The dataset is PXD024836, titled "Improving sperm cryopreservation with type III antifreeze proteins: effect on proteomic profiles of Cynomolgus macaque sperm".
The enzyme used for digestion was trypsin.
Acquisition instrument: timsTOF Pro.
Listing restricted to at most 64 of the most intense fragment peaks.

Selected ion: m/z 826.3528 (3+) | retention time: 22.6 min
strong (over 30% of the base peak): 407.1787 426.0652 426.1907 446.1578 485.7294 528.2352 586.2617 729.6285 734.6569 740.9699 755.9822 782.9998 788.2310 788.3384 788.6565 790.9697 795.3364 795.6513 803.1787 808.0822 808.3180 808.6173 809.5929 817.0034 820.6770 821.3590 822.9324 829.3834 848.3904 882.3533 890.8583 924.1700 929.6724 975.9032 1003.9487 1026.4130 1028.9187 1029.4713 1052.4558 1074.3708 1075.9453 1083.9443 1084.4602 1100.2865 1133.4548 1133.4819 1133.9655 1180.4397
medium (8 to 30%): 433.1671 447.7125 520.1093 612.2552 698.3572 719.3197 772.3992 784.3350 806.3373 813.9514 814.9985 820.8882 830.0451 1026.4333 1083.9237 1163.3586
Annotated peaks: 426.1907 (b(4)); 719.3197 (y(6)); 788.3384 (y(21)^3); 820.6770 (precursor-NH3^3); 882.3533 (y(15)-NH3^2); 890.8583 (y(15)^2); 975.9032 (y(17)^2); 1026.4333 (y(18)^2); 1083.9443 (y(19)^2); 1133.4819 (y(20)^2)
Ranking:
#1 NPVDTGIQC[+57.0215]SVSM[+15.9949]SEHEANTER [0.85]
#2 NPVDTGIQC[+57.0215]SISM[+15.9949]SEHEANSER [0.05]
Formula: C97H157N31O41S2 | Calculated monoisotopic mass: 2476.0595 Da | Backbone bonds with an ion: 7 of 21 | Neutral mass: 2476.037 Da